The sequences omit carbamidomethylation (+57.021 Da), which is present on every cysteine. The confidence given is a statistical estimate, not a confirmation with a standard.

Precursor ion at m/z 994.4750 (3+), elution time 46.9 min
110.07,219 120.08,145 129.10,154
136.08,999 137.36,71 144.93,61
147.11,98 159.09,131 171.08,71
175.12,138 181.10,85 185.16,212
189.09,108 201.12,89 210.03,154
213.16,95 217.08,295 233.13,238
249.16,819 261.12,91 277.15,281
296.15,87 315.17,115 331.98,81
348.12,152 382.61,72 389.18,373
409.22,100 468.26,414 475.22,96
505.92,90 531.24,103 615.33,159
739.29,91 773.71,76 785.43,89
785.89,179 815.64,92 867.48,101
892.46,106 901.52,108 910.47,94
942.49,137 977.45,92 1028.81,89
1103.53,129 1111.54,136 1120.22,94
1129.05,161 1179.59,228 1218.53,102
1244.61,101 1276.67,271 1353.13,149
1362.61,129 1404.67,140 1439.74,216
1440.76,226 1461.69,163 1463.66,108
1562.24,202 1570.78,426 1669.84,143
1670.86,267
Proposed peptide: YLSEMTDEQ(+0.98)TLVMYSGHPLGLFPSHK [80%]; or something unlisted [20%]
Measured neutral mass: 2980.403 Da
Peak labels: 147.11: y1, 468.26: y4, 615.33: y5, 785.43: y7, 1276.67: y12, 1439.74: y13, 1570.78: y14, 785.89: y14^2+, 1669.84: y15, 942.49: y17^2+, 1129.05: y20^2+, 1179.59: y21^2+, 1353.13: y24^2+, 277.15: b2, 129.10: y1-H2O, 475.22: b4-H2O, 249.16: a2, 185.16: internal LV-CO, 189.09: internal SE-CO, 201.12: internal LS, 213.16: internal LV, 217.08: internal SE, 348.12: internal SEM, 110.07: imm(H), 120.08: imm(F), 136.08: imm(Y), 1440.76: y13 M+1

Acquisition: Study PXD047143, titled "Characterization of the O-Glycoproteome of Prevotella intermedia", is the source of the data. Organism: Prevotella intermedia ATCC 25611 = DSM 20706. Prevotella intermedia was fractionated into membrane, soluble, detergent-extracted inner membrane and outer membrane vesicle samples to characterise its O-glycoproteome. Some membrane and vesicle samples were partially deglycosylated with trifluoromethanesulfonic acid. Proteins were separated by SDS-PAGE into 12 gel segments, digested and analysed by LC-MS/MS. Sample conditions: strain: ATCC 25611. Digestion: trypsin. Data acquired on Orbitrap Fusion Lumos.